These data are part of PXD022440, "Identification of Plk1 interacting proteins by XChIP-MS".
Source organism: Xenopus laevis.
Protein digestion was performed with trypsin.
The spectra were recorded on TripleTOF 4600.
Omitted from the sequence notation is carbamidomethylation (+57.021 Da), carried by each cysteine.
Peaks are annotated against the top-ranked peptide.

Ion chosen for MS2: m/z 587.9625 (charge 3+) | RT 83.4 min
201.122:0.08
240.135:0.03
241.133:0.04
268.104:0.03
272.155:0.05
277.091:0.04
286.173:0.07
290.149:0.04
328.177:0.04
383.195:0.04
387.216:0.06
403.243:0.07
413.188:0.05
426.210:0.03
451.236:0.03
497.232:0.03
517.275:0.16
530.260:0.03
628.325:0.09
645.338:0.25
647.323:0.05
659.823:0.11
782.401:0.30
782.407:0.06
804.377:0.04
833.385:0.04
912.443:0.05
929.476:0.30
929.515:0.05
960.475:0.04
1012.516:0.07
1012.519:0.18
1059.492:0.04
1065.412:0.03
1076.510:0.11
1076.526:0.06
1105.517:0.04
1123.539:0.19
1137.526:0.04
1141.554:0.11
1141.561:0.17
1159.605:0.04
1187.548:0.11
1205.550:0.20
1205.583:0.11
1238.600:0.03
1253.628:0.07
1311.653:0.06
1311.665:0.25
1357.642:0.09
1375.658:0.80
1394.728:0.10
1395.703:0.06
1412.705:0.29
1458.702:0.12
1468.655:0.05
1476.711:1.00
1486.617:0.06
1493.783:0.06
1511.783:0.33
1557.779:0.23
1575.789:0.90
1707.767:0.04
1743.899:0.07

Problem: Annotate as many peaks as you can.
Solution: 290.149 -> y2 +DR; 517.275 -> y4 +NL; 645.338 -> y5 +Q; 782.401 -> y6 +H; 929.476 -> y7 +F; 1076.510 -> y8 +M[Oxidation]; 1205.550 -> y9 +E; 659.823 -> y10^2+ +I; 1375.658 -> y11 +G; 1476.711 -> y12 +T; 1575.789 -> y13 +V; 383.195 -> y6-NH3^2+; 912.443 -> y7-NH3; 1059.492 -> y8-NH3; 1141.554 -> y9-CH4SO; 1187.548 -> y9-H2O; 1311.665 -> y11-CH4SO; 1357.642 -> y11-H2O; 1412.705 -> y12-CH4SO; 1458.702 -> y12-H2O; 1511.783 -> y13-CH4SO; 1557.779 -> y13-H2O; 277.091 -> internal EM[Oxidation]

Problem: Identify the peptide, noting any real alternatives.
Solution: SVVTGIEM[Oxidation]FHQNLDR [0.99]

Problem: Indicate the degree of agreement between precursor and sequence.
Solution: The calculated m/z comes out at 587.9578, for an error of +8.0 ppm.

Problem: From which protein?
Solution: Elongation factor Tu (LOC108704215, A0A8J1LYE7), residues 301 to 315.